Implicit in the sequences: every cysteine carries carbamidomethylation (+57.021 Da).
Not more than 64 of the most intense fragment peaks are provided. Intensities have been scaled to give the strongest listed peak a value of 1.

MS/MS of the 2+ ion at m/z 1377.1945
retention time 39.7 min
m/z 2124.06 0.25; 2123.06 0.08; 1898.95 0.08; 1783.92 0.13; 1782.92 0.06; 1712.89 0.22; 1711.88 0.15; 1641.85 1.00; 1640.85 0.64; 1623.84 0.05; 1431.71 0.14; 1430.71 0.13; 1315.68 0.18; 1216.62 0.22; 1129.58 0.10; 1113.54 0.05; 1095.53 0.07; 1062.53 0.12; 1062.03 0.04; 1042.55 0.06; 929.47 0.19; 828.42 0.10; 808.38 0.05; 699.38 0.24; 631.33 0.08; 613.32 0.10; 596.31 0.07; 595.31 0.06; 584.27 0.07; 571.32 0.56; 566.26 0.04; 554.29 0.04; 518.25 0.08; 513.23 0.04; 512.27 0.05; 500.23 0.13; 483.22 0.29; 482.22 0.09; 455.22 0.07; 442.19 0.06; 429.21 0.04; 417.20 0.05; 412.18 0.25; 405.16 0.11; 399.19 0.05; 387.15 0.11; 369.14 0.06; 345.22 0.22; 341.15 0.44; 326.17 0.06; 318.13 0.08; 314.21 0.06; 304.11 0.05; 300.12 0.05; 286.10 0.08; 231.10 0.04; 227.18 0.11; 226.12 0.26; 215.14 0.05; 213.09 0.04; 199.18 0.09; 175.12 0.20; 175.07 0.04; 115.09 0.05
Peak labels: int SS (175.07) | y1 (175.12) | a2 (199.18) | int ET-H2O (213.09) | int LT (215.14) | int PQ (226.12) | b2 (227.18) | int ET (231.10) | int SSE-H2O (286.10) | int SET-H2O (300.12) | int SSE (304.11) | b3 (314.21) | int SET (318.13) | int PID (326.17) | int PQD (341.15) | y3 (345.22) | int SSET (405.16) | int PQDA (412.18) | int LSSE (417.20) | int TPQD (442.19) | int PQDAA (483.22) | b5-H2O (512.27) | y5-NH3 (554.29) | y5 (571.32) | b6-H2O (613.32) | b6 (631.33) | y6 (699.38) | y7 (828.42) | y8 (929.47) | y9 (1042.55) | y20^2 (1062.03) | b11-H2O (1095.53) | b11 (1113.54) | y10 (1129.58) | y11 (1216.62) | y12 (1315.68) | y13 (1430.71) | y13 M+1 (1431.71) | y15 (1640.85) | y15 M+1 (1641.85) | y16 (1711.88) | y16 M+1 (1712.89) | y17 (1782.92) | y20 (2123.06)
Candidate sequences:
  LLSSETPQDAAPIDVSSLTEQPEGIR - 99%
Modified residues: none | Chemical formula: C117H193N31O45 | Theoretical neutral mass: 2752.3767 Da | Cleavages seen: 17 of 25 | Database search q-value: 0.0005

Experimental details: Sampled organism(s): Macrostomum lignano. Conditions of this sample: strain: DV1; material: adhesive footprints. The peptides come from proteins digested with trypsin. Fragmentation by HCD; spectra measured on Q Exactive.